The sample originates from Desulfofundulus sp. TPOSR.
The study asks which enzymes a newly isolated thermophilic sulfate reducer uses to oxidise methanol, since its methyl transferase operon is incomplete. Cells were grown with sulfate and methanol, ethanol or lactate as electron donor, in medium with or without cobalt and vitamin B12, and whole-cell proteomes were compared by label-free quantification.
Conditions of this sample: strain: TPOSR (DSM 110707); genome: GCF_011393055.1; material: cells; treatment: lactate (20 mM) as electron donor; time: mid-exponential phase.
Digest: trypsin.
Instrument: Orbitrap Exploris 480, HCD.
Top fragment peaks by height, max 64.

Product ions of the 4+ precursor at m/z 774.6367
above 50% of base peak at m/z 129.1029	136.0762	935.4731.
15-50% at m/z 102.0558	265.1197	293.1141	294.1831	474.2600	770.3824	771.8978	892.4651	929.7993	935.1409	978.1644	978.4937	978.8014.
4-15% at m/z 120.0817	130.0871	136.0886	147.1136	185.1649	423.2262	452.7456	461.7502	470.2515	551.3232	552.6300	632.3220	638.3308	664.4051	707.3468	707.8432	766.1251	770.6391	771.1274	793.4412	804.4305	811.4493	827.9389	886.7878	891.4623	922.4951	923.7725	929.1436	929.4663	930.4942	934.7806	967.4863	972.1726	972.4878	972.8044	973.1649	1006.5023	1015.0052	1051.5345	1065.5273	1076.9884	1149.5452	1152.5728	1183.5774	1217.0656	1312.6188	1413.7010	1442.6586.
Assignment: YEELRIYTDEELKNFTEEELKEFK
ID confidence: confident
Elemental formula: C140H211N31O48
Calculated monoisotopic mass: 3094.5023 Da
Precursor mass error: +5.0 ppm
Backbone bonds with an ion: 17 of 23
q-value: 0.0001
What each peak is: 136.0762 -> immonium Y, 935.4731 -> y22+++ 13C, 129.1029 -> y1-H2O, 978.4937 -> y23+++ 13C, 265.1197 -> a2, 294.1831 -> y2, 935.1409 -> y22+++, 770.3824 -> p-NH3++++, 293.1141 -> b2, 978.1644 -> y23+++, 102.0558 -> immonium E, 892.4651 -> y14++, 804.4305 -> b6, 120.0817 -> immonium F, 551.3232 -> y4, 972.4878 -> b15++, 793.4412 -> y6, 922.4951 -> y7, 1183.5774 -> b9, 770.6391 -> p-NH3++++ 13C, 707.8432 -> y11++ 13C, 967.4863 -> b7, 664.4051 -> y5, 1152.5728 -> y9, 934.7806 -> b22+++, 827.9389 -> y13++, 1413.7010 -> y11, 130.0871 -> y1-NH3, 461.7502 -> y7++, 147.1136 -> y1, 452.7456 -> y7-H2O++, 1051.5345 -> y8, 638.3308 -> y15+++, 423.2262 -> y3, 707.3468 -> y11++, 1312.6188 -> b10